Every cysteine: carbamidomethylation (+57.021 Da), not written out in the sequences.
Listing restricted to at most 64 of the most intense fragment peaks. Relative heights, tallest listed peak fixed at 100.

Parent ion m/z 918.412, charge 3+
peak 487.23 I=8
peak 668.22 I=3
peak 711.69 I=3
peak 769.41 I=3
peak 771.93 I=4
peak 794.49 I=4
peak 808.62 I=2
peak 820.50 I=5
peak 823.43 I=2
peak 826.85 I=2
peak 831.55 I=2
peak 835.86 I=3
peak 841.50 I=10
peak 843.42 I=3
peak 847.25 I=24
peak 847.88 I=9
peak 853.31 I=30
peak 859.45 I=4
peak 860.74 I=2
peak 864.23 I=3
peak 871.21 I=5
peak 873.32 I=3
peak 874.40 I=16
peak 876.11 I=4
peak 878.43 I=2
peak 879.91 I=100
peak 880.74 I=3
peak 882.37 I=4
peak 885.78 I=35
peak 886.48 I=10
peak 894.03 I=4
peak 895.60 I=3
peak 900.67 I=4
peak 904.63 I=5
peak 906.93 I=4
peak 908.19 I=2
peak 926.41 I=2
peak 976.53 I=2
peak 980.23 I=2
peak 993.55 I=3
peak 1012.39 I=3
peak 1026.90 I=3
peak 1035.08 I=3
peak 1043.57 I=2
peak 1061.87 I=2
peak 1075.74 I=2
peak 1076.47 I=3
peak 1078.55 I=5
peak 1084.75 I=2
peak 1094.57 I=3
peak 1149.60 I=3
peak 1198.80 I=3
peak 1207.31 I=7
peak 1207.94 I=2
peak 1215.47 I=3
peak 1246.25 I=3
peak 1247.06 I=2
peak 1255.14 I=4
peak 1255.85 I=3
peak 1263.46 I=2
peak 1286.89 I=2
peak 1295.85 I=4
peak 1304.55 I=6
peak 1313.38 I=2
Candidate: KLVNPLELGNS[Phospho]SS[Phospho]QDEITT[Phospho]PSRK (confidence 25%) / KLVNPLELGNS[Phospho]S[Phospho]SQDEITT[Phospho]PSRK (confidence 25%) / KLVNPLELGNSS[Phospho]S[Phospho]QDEITT[Phospho]PSRK (confidence 25%) / none of these (confidence 25%)
Ion assignments (first sequence): 885.78 (p-H3PO4+++), 886.48 (y14-H2O++), 487.23 (y4), 1078.55 (b10), 1255.14 (b22-H3PO4++), 794.49 (b7), 882.37 (y7), 668.22 (y5), 769.41 (y6), 1043.57 (b18++)

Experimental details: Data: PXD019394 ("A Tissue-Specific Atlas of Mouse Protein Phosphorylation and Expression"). This one is from Mus musculus. Sample details: run type: fraction series; material: testis; extract: phosphopeptides, SCX-IMAC enrichment; fraction: 8. The proteins underwent trypsin digestion. For these measurements the instrument was LTQ Orbitrap and fragmentation was done by CID. Expect fragment mass errors of up to 0.5 m/z.